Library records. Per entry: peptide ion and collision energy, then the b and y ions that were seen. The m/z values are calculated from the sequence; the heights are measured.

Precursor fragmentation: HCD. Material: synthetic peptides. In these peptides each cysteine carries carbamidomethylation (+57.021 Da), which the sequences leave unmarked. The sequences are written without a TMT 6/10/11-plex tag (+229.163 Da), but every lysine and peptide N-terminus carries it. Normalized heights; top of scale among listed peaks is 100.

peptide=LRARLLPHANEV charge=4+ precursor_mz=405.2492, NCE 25
m/z: 118.0863; Int: 16 "y1"
m/z: 350.5764; Int: 3 "b7^3"
m/z: 396.2627; Int: 55 "b8^3"
m/z: 419.9417; Int: 26 "b9^3"
m/z: 457.9560; Int: 100 "b10^3"
m/z: 476.8345; Int: 3 "b6^2"
m/z: 500.9702; Int: 98 "b11^3"
m/z: 525.3609; Int: 2 "b7^2"
m/z: 593.8903; Int: 8 "b8^2"
m/z: 629.4089; Int: 4 "b9^2"
m/z: 686.4304; Int: 2 "b10^2"

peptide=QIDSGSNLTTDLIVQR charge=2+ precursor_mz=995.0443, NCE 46
m/z: 175.1190; Int: 66 "y1"
m/z: 303.1775; Int: 13 "y2"
m/z: 358.2288; Int: 100 "b1"
m/z: 402.2459; Int: 13 "y3"
m/z: 471.3128; Int: 23 "b2"
m/z: 515.3300; Int: 7 "y4"
m/z: 586.3398; Int: 56 "b3"
m/z: 628.4141; Int: 57 "y5"
m/z: 673.3718; Int: 18 "b4"
m/z: 730.3933; Int: 17 "b5"
m/z: 743.4410; Int: 5 "y6"
m/z: 817.4253; Int: 18 "b6"
m/z: 844.4887; Int: 3 "y7"
m/z: 931.4683; Int: 43 "b7"
m/z: 945.5364; Int: 2 "y8"
m/z: 1044.5522; Int: 7 "b8"
m/z: 1361.6746; Int: 3 "b11"
m/z: 1403.7489; Int: 4 "y13"

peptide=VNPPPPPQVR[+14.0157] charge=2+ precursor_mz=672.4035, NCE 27
m/z: 189.1346; Int: 15 "y1"
m/z: 329.2386; Int: 59 "b1"
m/z: 354.2136; Int: 1 "y6^2"
m/z: 402.7400; Int: 6 "y7^2"
m/z: 443.2816; Int: 100 "b2"
m/z: 451.2664; Int: 10 "y8^2"
m/z: 508.2878; Int: 4 "y9^2"
m/z: 540.3343; Int: 16 "b3"
m/z: 610.3671; Int: 2 "y5"
m/z: 637.3871; Int: 4 "b4"
m/z: 707.4199; Int: 7 "y6"
m/z: 734.4398; Int: 2 "b5"
m/z: 804.4727; Int: 21 "y7"
m/z: 901.5254; Int: 65 "y8"
m/z: 1015.5684; Int: 43 "y9"
m/z: 1056.6040; Int: 3 "b8"
m/z: 1155.6724; Int: 6 "b9"

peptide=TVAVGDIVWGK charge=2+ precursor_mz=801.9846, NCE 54
m/z: 331.2179; Int: 100 "b1"
m/z: 376.2757; Int: 10 "y1"
m/z: 430.2863; Int: 58 "b2"
m/z: 433.2972; Int: 16 "y2"
m/z: 501.3234; Int: 43 "b3"
m/z: 600.3918; Int: 9 "b4"
m/z: 619.3765; Int: 6 "y3"
m/z: 657.4133; Int: 3 "b5"
m/z: 772.4402; Int: 24 "b6"

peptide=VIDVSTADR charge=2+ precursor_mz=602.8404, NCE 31
m/z: 175.1190; Int: 100 "y1"
m/z: 329.2386; Int: 29 "b1"
m/z: 361.1830; Int: 3 "y3"
m/z: 442.3227; Int: 14 "b2"
m/z: 462.2307; Int: 3 "y4"
m/z: 549.2627; Int: 7 "y5"
m/z: 557.3496; Int: 78 "b3"
m/z: 648.3311; Int: 70 "y6"
m/z: 656.4180; Int: 17 "b4"
m/z: 743.4501; Int: 17 "b5"
m/z: 763.3581; Int: 20 "y7"
m/z: 844.4977; Int: 15 "b6"
m/z: 876.4421; Int: 51 "y8"
m/z: 915.5349; Int: 11 "b7"
m/z: 1030.5618; Int: 93 "b8"

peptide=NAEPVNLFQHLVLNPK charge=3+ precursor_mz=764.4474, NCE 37
m/z: 344.2131; Int: 6 "b1"
m/z: 376.2757; Int: 22 "y1"
m/z: 415.2502; Int: 7 "b2"
m/z: 473.3285; Int: 100 "y2"
m/z: 525.3371; Int: 4 "y7^2"
m/z: 544.2928; Int: 47 "b3"
m/z: 587.3714; Int: 29 "y3"
m/z: 589.3664; Int: 2 "y8^2"
m/z: 641.3456; Int: 3 "b4"
m/z: 690.3671; Int: 24 "b10^2"
m/z: 700.4555; Int: 32 "y4"
m/z: 740.4140; Int: 16 "b5"
m/z: 746.9091; Int: 13 "b11^2"
m/z: 796.4434; Int: 7 "b12^2"
m/z: 799.5239; Int: 31 "y5"
m/z: 852.9854; Int: 1 "b13^2"
m/z: 854.4570; Int: 36 "b6"
m/z: 910.0068; Int: 1 "b14^2"
m/z: 912.6080; Int: 13 "y6"
m/z: 967.5410; Int: 22 "b7"
m/z: 1049.6669; Int: 5 "y7"
m/z: 1114.6094; Int: 13 "b8"
m/z: 1177.7255; Int: 1 "y8"
m/z: 1242.6680; Int: 20 "b9"

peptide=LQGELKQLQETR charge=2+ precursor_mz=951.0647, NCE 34
m/z: 175.1190; Int: 72 "y1"
m/z: 276.1666; Int: 100 "y2"
m/z: 343.2543; Int: 94 "b1"
m/z: 405.2092; Int: 15 "y3"
m/z: 471.3128; Int: 57 "b2"
m/z: 528.3343; Int: 13 "b3"
m/z: 533.2678; Int: 21 "y4"
m/z: 622.8798; Int: 29 "y8^2"
m/z: 646.3519; Int: 21 "y5"
m/z: 657.3769; Int: 43 "b4"
m/z: 684.9344; Int: 20 "b8^2"
m/z: 715.9119; Int: 16 "y10^2"
m/z: 748.9637; Int: 22 "b9^2"
m/z: 770.4610; Int: 38 "b5"
m/z: 774.4105; Int: 21 "y6"
m/z: 779.9412; Int: 33 "y11^2"
m/z: 813.4850; Int: 38 "b10^2"
m/z: 864.0088; Int: 41 "b11^2"
m/z: 1127.7189; Int: 13 "b6"
m/z: 1131.6683; Int: 15 "y7"
m/z: 1244.7524; Int: 21 "y8"
m/z: 1430.8164; Int: 15 "y10"